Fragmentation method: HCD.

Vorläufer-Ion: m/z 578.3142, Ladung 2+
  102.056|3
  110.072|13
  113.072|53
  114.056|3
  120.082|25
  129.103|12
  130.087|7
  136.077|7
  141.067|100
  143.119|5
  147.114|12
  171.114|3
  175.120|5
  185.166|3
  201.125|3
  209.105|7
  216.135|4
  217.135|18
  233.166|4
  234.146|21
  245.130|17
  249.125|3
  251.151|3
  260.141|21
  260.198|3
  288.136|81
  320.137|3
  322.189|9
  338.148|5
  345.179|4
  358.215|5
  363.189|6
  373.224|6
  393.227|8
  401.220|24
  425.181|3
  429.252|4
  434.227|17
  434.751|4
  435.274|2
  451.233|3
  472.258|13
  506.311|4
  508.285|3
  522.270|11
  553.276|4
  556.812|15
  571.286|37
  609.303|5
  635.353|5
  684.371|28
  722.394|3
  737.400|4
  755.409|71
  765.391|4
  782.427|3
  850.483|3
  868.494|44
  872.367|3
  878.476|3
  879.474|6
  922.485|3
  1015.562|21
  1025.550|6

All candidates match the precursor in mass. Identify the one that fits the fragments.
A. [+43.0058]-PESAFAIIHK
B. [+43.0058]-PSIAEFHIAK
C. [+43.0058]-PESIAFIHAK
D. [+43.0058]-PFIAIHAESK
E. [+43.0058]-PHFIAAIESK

D, sequence [+43.0058]-PFIAIHAESK. Matched b and y ions by option: 4 for A, 4 for B, 4 for C, 16 for D and 8 for E.

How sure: 99%
Fragment ions: {"y1+": 147.11, "y2+": 234.15, "y3+": 363.19, "y4+": 434.23, "y5+": 571.29, "y6+": 684.37, "y7+": 755.41, "y8+": 868.49, "y8++": 434.75, "y9+": 1015.56, "y9++": 508.29, "b1+": 141.07, "b2+": 288.14, "b3+": 401.22, "b4+": 472.26, "b8+": 922.49, "y1-H2O+": 129.10, "y1-NH3+": 130.09, "y2-H2O+": 216.14, "y3-H2O+": 345.18, "y5-H2O+": 553.28, "y7-H2O+": 737.40, "y8-H2O+": 850.48, "a1+": 113.07, "a2+": 260.14, "a3+": 373.22, "int(HA)": 209.11, "int(IH)": 251.15, "int(HAE-H2O)": 320.14, "int(AIH)": 322.19, "int(HAE)": 338.15, "int(AIHA)": 393.23, "int(HAES)": 425.18, "int(IAIH)": 435.27, "int(IHAE)": 451.23, "immonium E": 102.06, "immonium H": 110.07, "immonium F": 120.08}